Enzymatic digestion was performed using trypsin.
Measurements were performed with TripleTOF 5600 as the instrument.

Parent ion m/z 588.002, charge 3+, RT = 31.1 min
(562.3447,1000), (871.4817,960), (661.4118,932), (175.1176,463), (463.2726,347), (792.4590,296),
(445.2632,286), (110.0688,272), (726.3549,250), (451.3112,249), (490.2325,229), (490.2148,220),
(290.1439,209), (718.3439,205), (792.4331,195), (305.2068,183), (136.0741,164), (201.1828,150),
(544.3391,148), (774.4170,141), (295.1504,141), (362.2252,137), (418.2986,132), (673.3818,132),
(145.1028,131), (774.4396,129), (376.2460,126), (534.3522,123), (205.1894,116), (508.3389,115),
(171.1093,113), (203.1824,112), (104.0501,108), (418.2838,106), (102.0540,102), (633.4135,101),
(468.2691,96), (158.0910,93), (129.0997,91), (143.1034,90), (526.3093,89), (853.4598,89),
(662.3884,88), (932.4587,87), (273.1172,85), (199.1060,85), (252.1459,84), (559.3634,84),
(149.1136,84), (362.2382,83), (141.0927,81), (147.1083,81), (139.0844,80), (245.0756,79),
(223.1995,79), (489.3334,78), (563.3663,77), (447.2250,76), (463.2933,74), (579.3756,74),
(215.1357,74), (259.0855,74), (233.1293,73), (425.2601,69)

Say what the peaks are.
b3 = 562.3447 | y7 = 871.4817 | b4 = 661.4118 | y1 = 175.1176 | b2 = 463.2726 | b5 = 792.4590 | b2-H2O = 445.2632 | imm. H = 110.0688 | b3-H2O = 544.3391 | y6 = 774.4170 | y2-NH3 = 295.1504 | y5 = 673.3818 | b5-H2O = 774.4396 | a3 = 534.3522 | imm. M = 104.0501 | y1-NH3 = 158.0910 | y4 = 526.3093 | y7-H2O = 853.4598 | int. PT = 199.1060 | b1 = 362.2382 | int. PTFT = 447.2250 | y3 = 425.2601

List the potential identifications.
  [+304.2054]-GTVVMVPTFTLHR 99%

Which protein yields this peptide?
Cytochrome P450 3A (CYP3A131 *1A, A0A4Y1SC49), residues 391 to 403; it is shared, with other genes numbering 2.

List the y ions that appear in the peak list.
y1, y3, y4, y5, y6 and y7.

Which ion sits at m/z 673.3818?
The peak at m/z 673.3818 comes from y5, that is, the last 5 residues (FTLHR), charge 1+.

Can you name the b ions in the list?
b1, b2, b3, b4 and b5.